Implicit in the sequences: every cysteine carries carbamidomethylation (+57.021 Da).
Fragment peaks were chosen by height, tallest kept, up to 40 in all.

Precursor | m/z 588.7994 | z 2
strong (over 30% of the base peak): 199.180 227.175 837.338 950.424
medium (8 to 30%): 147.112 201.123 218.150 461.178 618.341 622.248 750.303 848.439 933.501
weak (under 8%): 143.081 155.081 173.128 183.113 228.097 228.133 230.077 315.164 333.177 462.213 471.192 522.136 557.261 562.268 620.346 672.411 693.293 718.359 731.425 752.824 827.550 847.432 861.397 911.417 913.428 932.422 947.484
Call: LILSGACEEGK (confidence 0.99)
Mods: only the fixed ones
Calculated mass: 1175.5856 Da
Precursor mass error: -1.2 ppm
Protein match: Uncharacterized protein (B9G79_10905, A0A1Z3N9A6)
Residues: 37-47
Neutral mass: 1175.584 Da
Explained peaks: 199.180 = a_2, 950.424 = y_9, 837.338 = y_8, 227.175 = b_2, 750.303 = y_7, 147.112 = y_1, 622.248 = y_5, 201.123 = int(LS), 462.213 = y_4, 693.293 = y_6, 183.113 = int(LS-H2O), 173.128 = int(LS-CO), 333.177 = y_3, 932.422 = y_9-H2O, 315.164 = y_3-H2O

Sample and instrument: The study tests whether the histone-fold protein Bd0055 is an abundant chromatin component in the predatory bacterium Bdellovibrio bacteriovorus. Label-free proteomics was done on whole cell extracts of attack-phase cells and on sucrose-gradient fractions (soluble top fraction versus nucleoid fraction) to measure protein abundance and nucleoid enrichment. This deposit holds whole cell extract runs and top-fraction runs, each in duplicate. The sample: organism: Bdellovibrio bacteriovorus; material: cells; extract: whole cell extract; method: Q Exactive, HCD, 120 min gradient. The digest was prepared with trypsin. How were the ions fragmented? By HCD.